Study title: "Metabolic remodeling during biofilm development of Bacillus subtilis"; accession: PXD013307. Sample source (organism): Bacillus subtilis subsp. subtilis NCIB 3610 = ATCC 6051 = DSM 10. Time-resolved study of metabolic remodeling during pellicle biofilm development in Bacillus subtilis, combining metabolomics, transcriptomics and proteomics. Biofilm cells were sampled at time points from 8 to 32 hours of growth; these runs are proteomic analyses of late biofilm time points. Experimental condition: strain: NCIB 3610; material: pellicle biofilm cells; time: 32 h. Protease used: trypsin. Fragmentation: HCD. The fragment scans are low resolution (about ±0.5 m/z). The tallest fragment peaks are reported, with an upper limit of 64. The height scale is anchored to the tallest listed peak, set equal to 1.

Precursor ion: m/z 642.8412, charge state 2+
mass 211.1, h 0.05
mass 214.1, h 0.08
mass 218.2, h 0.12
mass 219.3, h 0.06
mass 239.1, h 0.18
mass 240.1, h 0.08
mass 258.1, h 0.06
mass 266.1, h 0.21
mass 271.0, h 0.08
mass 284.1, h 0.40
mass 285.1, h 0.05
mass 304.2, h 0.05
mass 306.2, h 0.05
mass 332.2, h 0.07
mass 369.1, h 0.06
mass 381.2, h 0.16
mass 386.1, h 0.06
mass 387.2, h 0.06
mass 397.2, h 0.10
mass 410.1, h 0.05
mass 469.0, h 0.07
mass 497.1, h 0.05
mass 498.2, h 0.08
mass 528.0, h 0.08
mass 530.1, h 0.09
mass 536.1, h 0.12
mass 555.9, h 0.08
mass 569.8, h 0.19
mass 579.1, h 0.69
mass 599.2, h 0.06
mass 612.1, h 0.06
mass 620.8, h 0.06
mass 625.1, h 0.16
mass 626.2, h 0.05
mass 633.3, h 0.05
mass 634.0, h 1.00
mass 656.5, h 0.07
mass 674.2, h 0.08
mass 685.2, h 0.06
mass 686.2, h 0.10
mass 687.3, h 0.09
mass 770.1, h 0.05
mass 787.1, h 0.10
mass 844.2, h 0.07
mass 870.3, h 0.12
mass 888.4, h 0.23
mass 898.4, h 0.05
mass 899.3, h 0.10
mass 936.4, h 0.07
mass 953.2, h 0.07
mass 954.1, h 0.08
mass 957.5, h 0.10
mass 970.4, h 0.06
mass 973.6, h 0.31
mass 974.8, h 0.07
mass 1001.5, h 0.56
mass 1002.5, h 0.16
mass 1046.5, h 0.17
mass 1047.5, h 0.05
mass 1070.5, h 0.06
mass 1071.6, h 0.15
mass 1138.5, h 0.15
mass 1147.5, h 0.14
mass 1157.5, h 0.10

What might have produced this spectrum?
{"MRQEELTIHK": 0.98}

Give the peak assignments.
266.1 = y2-H2O; 271.0 = b2-NH3; 284.1 = y2; 306.2 = y5²⁺; 397.2 = y3; 498.2 = y4; 528.0 = b4-NH3; 569.8 = b9²⁺; 634.0 = p-H2O²⁺; 674.2 = b5; 870.3 = b7-H2O; 888.4 = b7; 1001.5 = b8; 1002.5 = b8 13C; 1138.5 = b9

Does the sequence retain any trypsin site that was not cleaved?
1, located after R2.

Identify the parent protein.
Uncharacterized protein YceG (yceG, O34809), residues 1 to 10.